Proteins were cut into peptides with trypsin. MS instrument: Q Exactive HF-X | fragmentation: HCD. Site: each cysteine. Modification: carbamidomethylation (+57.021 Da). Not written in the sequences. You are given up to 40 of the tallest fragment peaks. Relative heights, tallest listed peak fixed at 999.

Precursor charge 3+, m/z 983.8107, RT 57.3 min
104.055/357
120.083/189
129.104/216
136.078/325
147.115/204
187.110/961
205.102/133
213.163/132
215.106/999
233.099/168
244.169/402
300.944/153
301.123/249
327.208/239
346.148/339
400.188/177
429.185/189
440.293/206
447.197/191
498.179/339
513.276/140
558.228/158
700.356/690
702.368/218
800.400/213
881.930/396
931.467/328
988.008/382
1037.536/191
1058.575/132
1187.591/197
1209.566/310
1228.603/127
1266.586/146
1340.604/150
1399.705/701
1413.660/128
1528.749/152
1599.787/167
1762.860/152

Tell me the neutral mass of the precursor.
2948.410 Da, i.e. (m/z − 1.00728) × 3.

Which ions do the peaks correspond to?
| m/z | ion |
|---|---|
| 147.115 | y1 +K |
| 1058.575 | y9 |
| 1399.705 | y12 +PED |
| 700.356 | y12++ |
| 1528.749 | y13 +E |
| 1599.787 | y14 +A |
| 800.400 | y14++ |
| 1762.860 | y15 +Y |
| 881.930 | y15++ |
| 931.467 | y16++ +V |
| 988.008 | y17++ +I |
| 1037.536 | y18++ +V |
| 1187.591 | y21++ +GDQ |
| 215.106 | b2 +DV |
| 346.148 | b3 +M |
| 447.197 | b4 +T |
| 129.104 | y1-H2O |
| 429.185 | b4-H2O |
| 558.228 | b5-H2O |
| 187.110 | a2 |
| 205.102 | internal MT-CO |
| 213.163 | internal VI |
| 233.099 | internal MT |
| 400.188 | internal GDQV |
| 440.293 | internal QVIV |
| 104.055 | Imm-M |
| 120.083 | Imm-F |
| 136.078 | Imm-Y |

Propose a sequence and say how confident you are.
DVMTEGDQVIVYAEPEDFHSVQEALK [0.99]

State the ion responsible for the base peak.
m/z 215.106, ion b2, the first 2 residues (DV), charge 1+.

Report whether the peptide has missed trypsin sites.
No, none.

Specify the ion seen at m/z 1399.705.
m/z 1399.705, ion y12, the last 12 residues (PEDFHSVQEALK), charge 1+.